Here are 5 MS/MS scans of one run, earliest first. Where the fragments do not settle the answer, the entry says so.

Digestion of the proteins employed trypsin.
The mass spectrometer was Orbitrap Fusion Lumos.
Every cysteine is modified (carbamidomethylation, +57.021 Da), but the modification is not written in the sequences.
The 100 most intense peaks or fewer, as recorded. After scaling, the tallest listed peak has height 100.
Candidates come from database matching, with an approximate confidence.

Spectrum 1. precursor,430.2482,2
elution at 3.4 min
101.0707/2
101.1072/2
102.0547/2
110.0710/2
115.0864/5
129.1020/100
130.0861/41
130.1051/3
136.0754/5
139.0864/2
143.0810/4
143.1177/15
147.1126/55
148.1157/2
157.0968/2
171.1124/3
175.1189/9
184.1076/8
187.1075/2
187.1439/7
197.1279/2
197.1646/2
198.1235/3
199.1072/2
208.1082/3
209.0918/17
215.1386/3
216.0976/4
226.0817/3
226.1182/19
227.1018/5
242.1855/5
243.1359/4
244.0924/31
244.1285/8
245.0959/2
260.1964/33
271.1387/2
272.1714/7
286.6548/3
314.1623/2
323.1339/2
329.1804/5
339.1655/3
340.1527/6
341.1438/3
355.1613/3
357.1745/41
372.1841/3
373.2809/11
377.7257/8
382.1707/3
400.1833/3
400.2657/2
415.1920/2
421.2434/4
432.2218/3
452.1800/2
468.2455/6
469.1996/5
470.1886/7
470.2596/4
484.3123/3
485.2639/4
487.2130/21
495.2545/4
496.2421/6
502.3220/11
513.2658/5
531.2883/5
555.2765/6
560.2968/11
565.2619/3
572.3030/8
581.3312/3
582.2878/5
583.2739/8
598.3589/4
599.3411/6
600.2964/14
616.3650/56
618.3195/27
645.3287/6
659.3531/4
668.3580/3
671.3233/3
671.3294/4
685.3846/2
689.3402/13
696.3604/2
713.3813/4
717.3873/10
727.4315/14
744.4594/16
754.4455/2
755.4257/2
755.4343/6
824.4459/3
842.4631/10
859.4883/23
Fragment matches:
147.1126,y(1) +K
260.1964,y(2) +L
373.2809,y(3) +I
502.3220,y(4) +E
616.3650,y(5) +N
744.4594,y(6) +K
244.1285,b(2) +DK
487.2130,b(4) +NE
600.2964,b(5) +I
713.3813,b(6) +L
129.1020,y(1)-H2O
130.0861,y(1)-NH3
242.1855,y(2)-H2O
484.3123,y(4)-H2O
598.3589,y(5)-H2O
599.3411,y(5)-NH3
727.4315,y(6)-NH3
226.1182,b(2)-H2O
227.1018,b(2)-NH3
341.1438,b(3)-NH3
469.1996,b(4)-H2O
470.1886,b(4)-NH3
582.2878,b(5)-H2O
583.2739,b(5)-NH3
696.3604,b(6)-NH3
572.3030,a(5)
685.3846,a(6)
421.2434,p-H2O++
859.4883,p
339.1655,internal NEI-H2O
357.1745,internal NEI
372.1841,internal KNE
470.2596,internal NEIL
101.1072,imm. K
102.0547,imm. E
130.1051,y(1)-H2O iso1
148.1157,y(1) iso1
Best hit: DKNEILK
Conf.: almost certain, 98%
Calculated monoisotopic mass: 858.4811 Da; Precursor neutral mass: 858.482 Da

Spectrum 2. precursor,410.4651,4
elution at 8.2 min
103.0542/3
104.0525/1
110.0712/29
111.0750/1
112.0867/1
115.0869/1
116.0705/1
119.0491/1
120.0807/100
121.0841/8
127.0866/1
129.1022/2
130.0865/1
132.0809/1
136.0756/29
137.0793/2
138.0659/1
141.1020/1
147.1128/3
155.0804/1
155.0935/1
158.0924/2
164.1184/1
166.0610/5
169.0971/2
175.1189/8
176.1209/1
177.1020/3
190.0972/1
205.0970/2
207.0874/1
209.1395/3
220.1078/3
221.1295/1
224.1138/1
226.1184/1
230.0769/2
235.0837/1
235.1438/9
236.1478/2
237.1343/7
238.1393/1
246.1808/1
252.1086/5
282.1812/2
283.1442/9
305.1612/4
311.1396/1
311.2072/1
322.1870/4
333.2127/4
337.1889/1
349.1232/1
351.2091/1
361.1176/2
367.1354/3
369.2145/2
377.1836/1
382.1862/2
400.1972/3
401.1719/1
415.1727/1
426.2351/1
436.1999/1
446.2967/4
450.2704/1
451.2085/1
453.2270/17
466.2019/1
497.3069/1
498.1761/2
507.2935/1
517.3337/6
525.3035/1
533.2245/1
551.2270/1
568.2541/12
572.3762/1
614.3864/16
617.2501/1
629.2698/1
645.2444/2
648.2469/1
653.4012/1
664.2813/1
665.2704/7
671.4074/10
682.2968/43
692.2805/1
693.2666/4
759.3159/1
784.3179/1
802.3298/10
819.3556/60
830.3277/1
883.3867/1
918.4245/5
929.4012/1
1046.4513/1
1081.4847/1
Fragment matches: none made
Best hit: unknown
Precursor neutral mass: 1637.831 Da

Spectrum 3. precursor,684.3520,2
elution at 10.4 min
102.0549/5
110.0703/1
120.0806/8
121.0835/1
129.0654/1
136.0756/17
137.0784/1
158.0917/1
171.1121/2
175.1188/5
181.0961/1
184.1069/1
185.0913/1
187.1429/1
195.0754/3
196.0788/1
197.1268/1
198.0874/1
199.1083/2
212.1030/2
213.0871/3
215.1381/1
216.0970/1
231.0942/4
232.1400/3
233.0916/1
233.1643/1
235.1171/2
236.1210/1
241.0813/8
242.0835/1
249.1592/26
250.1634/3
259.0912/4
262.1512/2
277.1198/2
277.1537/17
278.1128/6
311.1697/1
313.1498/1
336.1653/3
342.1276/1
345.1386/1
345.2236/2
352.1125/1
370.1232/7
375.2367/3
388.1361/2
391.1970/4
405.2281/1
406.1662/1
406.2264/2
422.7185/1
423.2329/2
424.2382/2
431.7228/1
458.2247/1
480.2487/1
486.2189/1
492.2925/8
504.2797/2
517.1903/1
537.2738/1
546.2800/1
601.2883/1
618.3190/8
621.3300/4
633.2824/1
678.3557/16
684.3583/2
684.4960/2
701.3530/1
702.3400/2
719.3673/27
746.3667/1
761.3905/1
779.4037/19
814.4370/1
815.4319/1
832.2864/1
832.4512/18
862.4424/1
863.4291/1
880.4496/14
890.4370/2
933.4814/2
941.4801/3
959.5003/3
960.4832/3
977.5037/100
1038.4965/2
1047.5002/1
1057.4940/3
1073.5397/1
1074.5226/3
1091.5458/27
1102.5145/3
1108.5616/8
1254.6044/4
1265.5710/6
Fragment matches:
175.1188,y(1) +R
262.1512,y(2) +S
391.1970,y(3) +E
504.2797,y(4) +L
1091.5458,y(9)
546.2800,y(9)++
277.1537,b(2) +YL
977.5037,b(8)
158.0917,y(1)-NH3
1073.5397,y(9)-H2O
1074.5226,y(9)-NH3
537.2738,y(9)-H2O++
959.5003,b(8)-H2O
960.4832,b(8)-NH3
249.1592,a(2)
102.0549,imm. E
136.0756,imm. Y
137.0784,imm. Y iso1
250.1634,a(2) iso1
Best hit: YLSWNISLESR
Conf.: about even, 60%
Other candidates: something else (about even, 40%)
Precursor neutral mass: 1366.689 Da

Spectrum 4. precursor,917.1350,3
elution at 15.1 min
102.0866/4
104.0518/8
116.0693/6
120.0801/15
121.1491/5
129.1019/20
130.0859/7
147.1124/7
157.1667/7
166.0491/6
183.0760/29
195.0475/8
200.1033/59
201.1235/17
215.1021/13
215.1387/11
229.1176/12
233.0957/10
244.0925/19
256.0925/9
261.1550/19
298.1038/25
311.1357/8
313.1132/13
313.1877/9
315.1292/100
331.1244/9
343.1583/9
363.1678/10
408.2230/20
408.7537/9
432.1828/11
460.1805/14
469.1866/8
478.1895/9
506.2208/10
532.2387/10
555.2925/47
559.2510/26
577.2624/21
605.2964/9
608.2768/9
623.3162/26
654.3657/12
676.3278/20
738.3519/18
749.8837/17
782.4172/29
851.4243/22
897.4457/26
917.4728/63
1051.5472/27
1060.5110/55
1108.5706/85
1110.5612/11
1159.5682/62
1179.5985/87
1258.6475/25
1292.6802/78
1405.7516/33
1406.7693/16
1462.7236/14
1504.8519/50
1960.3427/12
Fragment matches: none made
Best hit: no confident match
Precursor neutral mass: 2748.383 Da
Several fragments fit a peptide of similar m/z: VDGTGFVVYDGAVFFNK/2 at m/z 917.95, with y(1) 147.1124, b(2) 215.1021, y(2) 261.1550, y(3) 408.2230, y(4) 555.2925, b(6) 577.2624, y(5) 654.3657, b(7) 676.3278, y(7) 782.4172, y(8) 897.4457, y(9) 1060.5110, y(11) 1258.6475

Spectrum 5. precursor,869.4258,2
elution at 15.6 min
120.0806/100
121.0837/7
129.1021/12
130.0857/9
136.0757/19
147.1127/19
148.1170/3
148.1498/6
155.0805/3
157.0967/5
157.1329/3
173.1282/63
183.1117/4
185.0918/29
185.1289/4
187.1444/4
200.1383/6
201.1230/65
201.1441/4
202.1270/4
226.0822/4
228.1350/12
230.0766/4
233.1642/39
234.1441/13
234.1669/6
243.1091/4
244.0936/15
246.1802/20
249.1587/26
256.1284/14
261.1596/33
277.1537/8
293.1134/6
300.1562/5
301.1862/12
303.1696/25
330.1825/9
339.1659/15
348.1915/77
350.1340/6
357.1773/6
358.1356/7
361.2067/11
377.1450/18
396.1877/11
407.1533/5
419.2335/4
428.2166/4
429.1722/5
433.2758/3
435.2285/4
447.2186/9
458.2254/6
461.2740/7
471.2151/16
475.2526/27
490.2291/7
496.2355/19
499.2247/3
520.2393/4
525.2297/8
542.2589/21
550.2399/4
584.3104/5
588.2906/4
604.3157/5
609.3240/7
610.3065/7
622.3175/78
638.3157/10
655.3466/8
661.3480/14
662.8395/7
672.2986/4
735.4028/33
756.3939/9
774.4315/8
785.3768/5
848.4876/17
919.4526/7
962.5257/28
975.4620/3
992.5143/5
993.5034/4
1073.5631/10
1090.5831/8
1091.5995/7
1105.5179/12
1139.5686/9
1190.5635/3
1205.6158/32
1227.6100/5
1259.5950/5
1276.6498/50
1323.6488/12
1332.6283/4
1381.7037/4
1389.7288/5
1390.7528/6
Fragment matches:
147.1127,y(1) +K
234.1441,y(2) +S
496.2355,y(4) +FD
609.3240,y(5) +I
756.3939,y(6) +F
919.4526,y(7) +Y
1105.5179,y(9) +GE
277.1537,b(2) +LY
520.2393,b(4) +EN
129.1021,y(1)-H2O
130.0857,y(1)-NH3
249.1587,a(2)
120.0806,imm. F
136.0757,imm. Y
121.0837,imm. F iso1
148.1170,y(1) iso1
Best hit: LYENLGEYFIFDSK
Conf.: highly likely, 90%
Calculated monoisotopic mass: 1736.8298 Da; Precursor neutral mass: 1736.837 Da